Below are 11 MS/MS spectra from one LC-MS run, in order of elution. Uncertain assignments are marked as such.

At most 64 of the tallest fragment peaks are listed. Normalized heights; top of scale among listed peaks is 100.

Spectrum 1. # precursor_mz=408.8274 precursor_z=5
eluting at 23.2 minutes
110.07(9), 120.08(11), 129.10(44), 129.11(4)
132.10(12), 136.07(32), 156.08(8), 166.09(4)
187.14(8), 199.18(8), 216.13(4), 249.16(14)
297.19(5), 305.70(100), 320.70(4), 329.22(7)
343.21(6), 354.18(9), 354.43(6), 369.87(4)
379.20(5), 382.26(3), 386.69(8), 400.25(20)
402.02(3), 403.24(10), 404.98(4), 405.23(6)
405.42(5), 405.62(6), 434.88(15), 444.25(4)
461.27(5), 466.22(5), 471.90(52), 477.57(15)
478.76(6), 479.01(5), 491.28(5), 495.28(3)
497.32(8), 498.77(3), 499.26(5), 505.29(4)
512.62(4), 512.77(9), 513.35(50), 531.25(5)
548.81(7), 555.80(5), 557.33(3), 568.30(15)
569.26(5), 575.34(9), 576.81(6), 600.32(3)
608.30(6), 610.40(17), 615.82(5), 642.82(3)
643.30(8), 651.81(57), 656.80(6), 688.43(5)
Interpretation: KSSRAEVRTHYDPPRKL (good, 90%)
PTMs: none | Calculated mass: 2039.1025 Da | Residues whose order the peaks leave open: K1-S2, S3-H10, Y11-D12, P14-K16
Peak identities: 110.07 = immonium H | 132.10 = y1 | 136.07 = immonium Y | 216.13 = b2 | 297.19 = y5-17^2 | 305.70 = y5^2 | 382.26 = internal PRK | 405.23 = precursor-18^5 | 405.42 = precursor-17^5 | 477.57 = b12^3 | 513.35 = y4 | 568.30 = b10-17^2 | 576.81 = b10^2 | 610.40 = y5

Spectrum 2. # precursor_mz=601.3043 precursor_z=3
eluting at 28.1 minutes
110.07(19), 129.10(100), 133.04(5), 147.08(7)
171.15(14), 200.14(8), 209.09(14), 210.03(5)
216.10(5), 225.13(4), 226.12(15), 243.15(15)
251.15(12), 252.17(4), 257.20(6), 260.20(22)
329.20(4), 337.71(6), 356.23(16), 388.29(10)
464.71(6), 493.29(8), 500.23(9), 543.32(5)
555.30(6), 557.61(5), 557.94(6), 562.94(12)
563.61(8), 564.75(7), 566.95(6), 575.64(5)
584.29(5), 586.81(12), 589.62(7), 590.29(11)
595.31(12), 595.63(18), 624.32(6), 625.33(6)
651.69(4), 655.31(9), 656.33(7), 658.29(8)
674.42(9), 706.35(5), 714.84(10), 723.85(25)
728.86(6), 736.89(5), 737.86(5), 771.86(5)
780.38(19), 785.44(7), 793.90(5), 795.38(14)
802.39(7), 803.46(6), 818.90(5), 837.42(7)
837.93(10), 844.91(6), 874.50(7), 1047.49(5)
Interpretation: NKIHMGSC[Carbamidomethyl]AENTAKKL (firm, 98%)
PTMs: carbamidomethylation on C8 | Calculated mass: 1800.8975 Da | Residues whose order the peaks leave open: N1-K2, M5-C8, N11-A13, K15-L16
Peak identities: 110.07 = immonium H | 133.04 = immonium C(cam) | 200.14 = internal AK | 216.10 = internal NT | 225.13 = b2-18 | 226.12 = b2-17 | 243.15 = b2 | 251.15 = internal IH | 257.20 = internal KK | 260.20 = y2 | 329.20 = y6-17^2 | 337.71 = y6^2 | 356.23 = b3 | 388.29 = y3 | 464.71 = b8^2 | 493.29 = b4 | 500.23 = b9^2 | 564.75 = b10^2 | 595.31 = precursor-18^3 | 595.63 = precursor-17^3 | 655.31 = y12^2 | 674.42 = y6 | 714.84 = y13-18^2 | 723.85 = y13^2 | 771.86 = b14^2 | 780.38 = y14^2 | 785.44 = y7-18 | 803.46 = y7 | 874.50 = y8

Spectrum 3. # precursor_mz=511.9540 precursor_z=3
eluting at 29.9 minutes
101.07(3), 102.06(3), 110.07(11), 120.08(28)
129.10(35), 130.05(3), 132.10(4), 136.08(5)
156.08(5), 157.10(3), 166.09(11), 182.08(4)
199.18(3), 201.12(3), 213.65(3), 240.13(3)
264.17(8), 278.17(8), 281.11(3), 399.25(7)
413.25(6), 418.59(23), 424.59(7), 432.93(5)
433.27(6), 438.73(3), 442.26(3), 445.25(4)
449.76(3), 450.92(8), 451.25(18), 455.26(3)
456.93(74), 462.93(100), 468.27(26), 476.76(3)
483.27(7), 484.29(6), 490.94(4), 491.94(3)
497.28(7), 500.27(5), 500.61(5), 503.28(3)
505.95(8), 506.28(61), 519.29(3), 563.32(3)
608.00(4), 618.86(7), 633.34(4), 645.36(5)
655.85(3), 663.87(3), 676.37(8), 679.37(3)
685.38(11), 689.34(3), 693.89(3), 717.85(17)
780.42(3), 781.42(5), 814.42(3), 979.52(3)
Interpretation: IRRELTERAKDF (fair, 80%)
Peak identities: 102.06 = immonium E | 120.08 = immonium F | 166.09 = y1 | 213.65 = b3^2 | 278.17 = b4^2 | 281.11 = y2 | 449.76 = b7^2 | 505.95 = precursor-18^3 | 506.28 = precursor-17^3 | 519.29 = b8-17^2 | 563.32 = b9^2 | 618.86 = b10-17^2 | 676.37 = b11-17^2 | 979.52 = y8

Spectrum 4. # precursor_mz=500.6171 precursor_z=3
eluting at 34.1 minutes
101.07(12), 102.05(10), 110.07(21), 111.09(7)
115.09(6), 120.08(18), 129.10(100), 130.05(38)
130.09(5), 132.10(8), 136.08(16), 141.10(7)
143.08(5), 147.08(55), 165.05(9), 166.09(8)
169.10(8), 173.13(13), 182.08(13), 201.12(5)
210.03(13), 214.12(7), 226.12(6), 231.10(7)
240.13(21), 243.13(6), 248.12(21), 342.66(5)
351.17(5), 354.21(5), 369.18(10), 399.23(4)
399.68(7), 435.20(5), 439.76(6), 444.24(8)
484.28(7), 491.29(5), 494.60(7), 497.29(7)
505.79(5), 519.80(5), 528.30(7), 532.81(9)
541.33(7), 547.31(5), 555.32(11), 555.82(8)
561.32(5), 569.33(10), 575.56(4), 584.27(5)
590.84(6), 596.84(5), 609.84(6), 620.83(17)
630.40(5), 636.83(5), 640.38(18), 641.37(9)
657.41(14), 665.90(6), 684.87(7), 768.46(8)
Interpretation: none found

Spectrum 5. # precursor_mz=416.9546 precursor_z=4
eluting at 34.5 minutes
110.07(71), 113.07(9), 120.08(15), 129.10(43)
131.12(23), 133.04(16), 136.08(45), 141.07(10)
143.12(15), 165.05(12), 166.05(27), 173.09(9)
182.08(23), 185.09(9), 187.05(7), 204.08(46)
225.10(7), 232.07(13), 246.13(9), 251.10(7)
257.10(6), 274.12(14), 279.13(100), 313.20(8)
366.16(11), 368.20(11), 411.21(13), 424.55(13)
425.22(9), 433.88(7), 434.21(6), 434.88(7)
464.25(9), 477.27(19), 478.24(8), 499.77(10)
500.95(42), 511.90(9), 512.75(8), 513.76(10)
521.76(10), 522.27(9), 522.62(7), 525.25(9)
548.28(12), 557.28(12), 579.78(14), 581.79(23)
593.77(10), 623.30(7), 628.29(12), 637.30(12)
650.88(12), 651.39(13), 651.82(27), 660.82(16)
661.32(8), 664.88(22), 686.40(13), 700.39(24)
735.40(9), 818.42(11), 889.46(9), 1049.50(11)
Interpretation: LC[Carbamidomethyl]APNRHLAEHSPY (good, 90%)
PTMs: carbamidomethylation on C2 | Calculated mass: 1663.7889 Da | Residues whose order the peaks leave open: L1-C2, P4-E10
Peak identities: 110.07 = immonium H | 133.04 = immonium C(cam) | 136.08 = immonium Y | 182.08 = y1 | 246.13 = a2 | 274.12 = b2 | 279.13 = y2 | 366.16 = y3 | 368.20 = internal PNR | 433.88 = b11^3 | 581.79 = b10^2 | 651.82 = y11-18^2 | 660.82 = y11^2

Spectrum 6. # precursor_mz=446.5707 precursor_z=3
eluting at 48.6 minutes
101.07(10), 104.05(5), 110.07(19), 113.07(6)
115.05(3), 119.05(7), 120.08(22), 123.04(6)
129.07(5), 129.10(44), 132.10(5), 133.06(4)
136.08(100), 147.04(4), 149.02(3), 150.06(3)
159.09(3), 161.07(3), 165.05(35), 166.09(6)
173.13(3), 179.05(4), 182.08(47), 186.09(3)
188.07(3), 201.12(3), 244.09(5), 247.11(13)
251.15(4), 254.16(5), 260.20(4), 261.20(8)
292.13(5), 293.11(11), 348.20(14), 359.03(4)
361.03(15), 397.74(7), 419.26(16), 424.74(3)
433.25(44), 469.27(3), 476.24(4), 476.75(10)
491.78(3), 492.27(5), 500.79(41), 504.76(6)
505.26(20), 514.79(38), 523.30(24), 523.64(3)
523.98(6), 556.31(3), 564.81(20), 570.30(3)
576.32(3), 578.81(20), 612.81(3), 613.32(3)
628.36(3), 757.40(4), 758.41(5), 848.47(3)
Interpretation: RPGLRDVAYQY (firm, 98%)
PTMs: none | Calculated mass: 1336.6888 Da | Residues whose order the peaks leave open: R1-P2, G3-D6
Peak identities: 101.07 = immonium Q | 136.08 = immonium Y | 182.08 = y1 | 254.16 = b2 | 292.13 = y2-18 | 293.11 = y2-17 | 348.20 = b6^2 | 397.74 = b7^2 | 424.74 = b8-17^2 | 433.25 = b8^2 | 505.26 = y8-18^2 | 514.79 = b9^2 | 570.30 = b10-17^2 | 578.81 = b10^2 | 848.47 = b8-17

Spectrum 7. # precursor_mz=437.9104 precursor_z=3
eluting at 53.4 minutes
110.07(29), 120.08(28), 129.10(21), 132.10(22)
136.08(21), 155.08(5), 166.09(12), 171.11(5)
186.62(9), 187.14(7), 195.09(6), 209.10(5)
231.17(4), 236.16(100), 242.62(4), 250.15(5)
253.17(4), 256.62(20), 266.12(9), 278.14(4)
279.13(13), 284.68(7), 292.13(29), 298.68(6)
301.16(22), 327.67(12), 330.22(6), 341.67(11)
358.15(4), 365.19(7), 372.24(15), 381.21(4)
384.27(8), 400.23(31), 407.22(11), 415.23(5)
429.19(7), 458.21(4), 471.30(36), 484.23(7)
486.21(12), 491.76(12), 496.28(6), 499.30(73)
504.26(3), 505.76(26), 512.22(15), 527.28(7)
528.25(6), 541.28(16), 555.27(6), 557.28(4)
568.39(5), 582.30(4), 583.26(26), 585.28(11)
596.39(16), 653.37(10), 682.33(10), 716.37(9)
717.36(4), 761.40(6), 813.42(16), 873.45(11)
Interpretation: none found

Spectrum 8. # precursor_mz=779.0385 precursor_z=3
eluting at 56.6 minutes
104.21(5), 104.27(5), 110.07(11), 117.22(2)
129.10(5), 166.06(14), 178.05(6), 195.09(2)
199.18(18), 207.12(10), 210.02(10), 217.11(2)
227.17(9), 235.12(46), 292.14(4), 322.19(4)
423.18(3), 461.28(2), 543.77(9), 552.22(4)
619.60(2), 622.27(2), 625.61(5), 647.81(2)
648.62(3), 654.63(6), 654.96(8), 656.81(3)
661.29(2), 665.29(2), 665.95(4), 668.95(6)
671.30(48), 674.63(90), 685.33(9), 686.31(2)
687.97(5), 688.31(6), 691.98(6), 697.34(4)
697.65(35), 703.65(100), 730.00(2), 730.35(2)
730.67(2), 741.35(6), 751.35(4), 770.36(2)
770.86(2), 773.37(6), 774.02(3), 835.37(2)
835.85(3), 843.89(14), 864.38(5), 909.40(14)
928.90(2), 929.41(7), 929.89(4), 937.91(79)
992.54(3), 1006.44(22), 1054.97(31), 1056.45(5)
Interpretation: LLPHGMEGMGPEHSSARPERF (good, 90%)
PTMs: none | Calculated mass: 2334.0998 Da | Residues whose order the peaks leave open: E7-M9, G10-E12, H13-E19, R20-F21
Peak identities: 110.07 = immonium H | 199.18 = a2 | 227.17 = b2 | 292.14 = internal PHG | 322.19 = y2 | 423.18 = internal PHGM | 461.28 = b4 | 543.77 = y9^2 | 647.81 = y11-18^2 | 671.30 = y18^3 | 685.33 = y12^2 | 703.65 = y19^3 | 741.35 = y20^3 | 770.36 = y14-18^2 | 770.86 = y14-18^2+i | 773.37 = precursor-17^3 | 835.37 = y15-17^2 | 843.89 = y15^2 | 909.40 = y16^2 | 928.90 = y17-18^2 | 929.41 = y17-17^2 | 937.91 = y17^2 | 1006.44 = y18^2 | 1054.97 = y19^2

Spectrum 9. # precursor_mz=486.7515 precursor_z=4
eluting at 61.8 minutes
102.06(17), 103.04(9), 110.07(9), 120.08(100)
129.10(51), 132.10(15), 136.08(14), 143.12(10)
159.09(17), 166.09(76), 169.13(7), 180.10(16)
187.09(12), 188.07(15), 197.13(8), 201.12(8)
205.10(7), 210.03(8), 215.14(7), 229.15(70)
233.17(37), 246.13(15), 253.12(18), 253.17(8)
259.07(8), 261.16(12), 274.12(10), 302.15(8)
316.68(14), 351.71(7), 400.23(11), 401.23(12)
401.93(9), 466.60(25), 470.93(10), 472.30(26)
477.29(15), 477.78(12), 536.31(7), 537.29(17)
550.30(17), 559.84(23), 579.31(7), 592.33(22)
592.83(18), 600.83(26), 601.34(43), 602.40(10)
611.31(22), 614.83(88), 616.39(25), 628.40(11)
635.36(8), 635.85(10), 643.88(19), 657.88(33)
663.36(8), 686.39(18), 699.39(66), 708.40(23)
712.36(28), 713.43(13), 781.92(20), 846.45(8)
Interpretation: KISRDRLSASSLTM[Oxidation]ESF (good, 90%)
PTMs: oxidation on M14 | Calculated mass: 1942.9782 Da | Residues whose order the peaks leave open: K1-S11
Peak identities: 102.06 = immonium E | 120.08 = immonium F | 166.09 = y1 | 253.12 = y2 | 592.33 = b11-18^2 | 592.83 = b11-17^2 | 601.34 = b11^2 | 657.88 = b12^2 | 699.39 = b13-18^2 | 708.40 = b13^2 | 781.92 = b14^2

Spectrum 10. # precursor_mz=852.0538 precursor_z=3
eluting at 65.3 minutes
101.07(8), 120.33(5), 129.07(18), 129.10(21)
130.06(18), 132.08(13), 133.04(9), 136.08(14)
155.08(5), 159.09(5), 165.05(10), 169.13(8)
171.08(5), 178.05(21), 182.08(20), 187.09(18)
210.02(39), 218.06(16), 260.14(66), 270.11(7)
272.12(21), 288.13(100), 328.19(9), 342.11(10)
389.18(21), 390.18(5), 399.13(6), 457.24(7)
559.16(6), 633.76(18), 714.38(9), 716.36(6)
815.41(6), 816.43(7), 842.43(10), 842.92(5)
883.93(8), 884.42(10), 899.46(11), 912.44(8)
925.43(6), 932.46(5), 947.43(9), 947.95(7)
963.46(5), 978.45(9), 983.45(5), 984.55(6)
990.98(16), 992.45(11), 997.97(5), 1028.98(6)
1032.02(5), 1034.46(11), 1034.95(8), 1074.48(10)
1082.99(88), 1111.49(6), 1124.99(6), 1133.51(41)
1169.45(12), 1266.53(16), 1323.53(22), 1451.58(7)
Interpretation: TWTPSSGKSAVEGPPERDLC[Carbamidomethyl]GC[Carbamidomethyl]Y (good, 90%)
PTMs: carbamidomethylation on C20 and carbamidomethylation on C22 | Calculated mass: 2553.1264 Da | Residues whose order the peaks leave open: T1-W2, S5-S9, A10-E12, P15-R17, D18-L19
Peak identities: 133.04 = immonium C(cam) | 136.08 = immonium Y | 159.09 = immonium W | 182.08 = y1 | 260.14 = a2 | 272.12 = internal PSS | 288.13 = b2 | 342.11 = y2 | 389.18 = b3 | 399.13 = y3 | 457.24 = internal PSSGK | 559.16 = y4 | 633.76 = y10^2 | 884.42 = b17^2 | 932.46 = b9 | 1034.95 = y19^2 | 1074.48 = y20-18^2 | 1124.99 = y21-18^2 | 1169.45 = y9 | 1266.53 = y10 | 1323.53 = y11

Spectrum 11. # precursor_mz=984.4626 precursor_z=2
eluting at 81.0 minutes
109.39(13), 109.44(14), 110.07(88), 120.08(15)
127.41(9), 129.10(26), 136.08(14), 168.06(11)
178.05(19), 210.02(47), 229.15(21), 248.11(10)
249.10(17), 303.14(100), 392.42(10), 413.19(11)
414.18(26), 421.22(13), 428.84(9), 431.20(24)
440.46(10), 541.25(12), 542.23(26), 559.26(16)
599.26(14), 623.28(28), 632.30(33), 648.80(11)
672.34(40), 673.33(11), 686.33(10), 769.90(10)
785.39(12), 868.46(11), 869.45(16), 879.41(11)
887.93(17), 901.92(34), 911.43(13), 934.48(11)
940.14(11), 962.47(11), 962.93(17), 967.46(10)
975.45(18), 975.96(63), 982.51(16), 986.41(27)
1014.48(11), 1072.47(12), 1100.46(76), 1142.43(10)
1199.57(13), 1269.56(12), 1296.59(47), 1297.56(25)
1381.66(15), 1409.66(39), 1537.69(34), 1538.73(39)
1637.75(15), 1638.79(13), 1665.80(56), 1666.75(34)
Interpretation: TYRSDSFENPVLQQHF (firm, 99%)
PTMs: none | Calculated mass: 1966.9173 Da | Residues whose order the peaks leave open: T1-R3, S4-D5, S6-E8
Peak identities: 110.07 = immonium H | 120.08 = immonium F | 136.08 = immonium Y | 303.14 = y2 | 413.19 = y3-18 | 414.18 = y3-17 | 421.22 = b3 | 431.20 = y3 | 541.25 = y4-18 | 542.23 = y4-17 | 559.26 = y4 | 599.26 = b10^2 | 623.28 = b5 | 648.80 = b11^2 | 672.34 = y5 | 673.33 = y11^2 | 868.46 = y7 | 901.92 = b15^2 | 975.45 = precursor-18^2 | 975.96 = precursor-17^2 | 982.51 = y8 | 986.41 = b8 | 1100.46 = b9 | 1296.59 = b11 | 1381.66 = a12 | 1409.66 = b12 | 1665.80 = b14

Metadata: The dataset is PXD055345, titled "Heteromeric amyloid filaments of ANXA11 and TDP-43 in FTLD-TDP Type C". Material from Homo sapiens was analysed. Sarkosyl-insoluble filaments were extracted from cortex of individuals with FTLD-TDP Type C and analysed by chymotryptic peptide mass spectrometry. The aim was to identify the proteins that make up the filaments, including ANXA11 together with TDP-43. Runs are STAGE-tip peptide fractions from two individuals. The sample: material: prefrontal cortex, sarkosyl-insoluble filament extract; clinical group: FTLD-TDP type C; extract: sarkosyl-insoluble, chymotrypsin digest; fraction: 4. The digesting enzyme was chymotrypsin. Fragment spectra were generated by HCD and measured on Q Exactive Plus.